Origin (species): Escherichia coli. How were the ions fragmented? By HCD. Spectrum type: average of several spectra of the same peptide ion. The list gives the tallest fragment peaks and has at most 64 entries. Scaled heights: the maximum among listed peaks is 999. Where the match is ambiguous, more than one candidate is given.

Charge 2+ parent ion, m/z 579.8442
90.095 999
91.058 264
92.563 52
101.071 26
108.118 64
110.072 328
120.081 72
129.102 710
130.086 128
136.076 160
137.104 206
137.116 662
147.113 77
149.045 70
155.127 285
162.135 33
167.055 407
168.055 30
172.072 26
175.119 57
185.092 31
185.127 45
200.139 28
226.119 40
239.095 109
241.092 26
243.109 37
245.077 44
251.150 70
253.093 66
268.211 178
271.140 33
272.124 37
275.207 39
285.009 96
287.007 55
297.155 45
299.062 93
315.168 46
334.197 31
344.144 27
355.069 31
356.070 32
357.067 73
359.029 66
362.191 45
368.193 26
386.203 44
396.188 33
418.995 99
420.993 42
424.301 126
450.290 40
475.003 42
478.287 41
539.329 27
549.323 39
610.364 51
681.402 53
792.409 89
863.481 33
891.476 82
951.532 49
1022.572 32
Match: K[Label:13C(6)15N(2)]AGNVAADGVIK[Label:13C(6)15N(2)] (99%)
Theoretical neutral mass: 1157.6739 Da; Bond coverage: 9 of 11; Source protein: Elongation factor Ts (tsf, P0A6P1); Protein positions: 52-63; Residues the ladder does not order: G3-V5
Fragment matches: 137.116 (y1-H2O) | 155.127 (y1) | 268.211 (y2) | 362.191 (b4-NH3) | 368.193 (b8^2) | 424.301 (y4) | 450.290 (a5) | 478.287 (b5) | 539.329 (y5) | 549.323 (b6) | 610.364 (y6) | 681.402 (y7) | 792.409 (b9) | 863.481 (a10) | 891.476 (b10) | 951.532 (y10) | 1022.572 (y11)